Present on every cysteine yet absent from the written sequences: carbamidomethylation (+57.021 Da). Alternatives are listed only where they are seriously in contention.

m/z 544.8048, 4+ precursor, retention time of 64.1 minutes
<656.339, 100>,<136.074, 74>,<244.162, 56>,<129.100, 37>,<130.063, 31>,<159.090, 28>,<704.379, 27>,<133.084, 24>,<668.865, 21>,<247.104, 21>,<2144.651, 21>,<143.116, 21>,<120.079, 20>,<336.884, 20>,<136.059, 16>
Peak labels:
244.162,y2
668.865,y11^2
704.379,y12^2
656.339,b7
159.090,W immonium
Best candidate: ARVNSAGIASALIQHEWKPK
Reliability: possible, 60%
Could also be: none of these (possible, 40%)

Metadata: Sampled organism(s): Arabidopsis thaliana. Digested with trypsin. MS/MS on Orbitrap Exploris 480, fragmentation by HCD.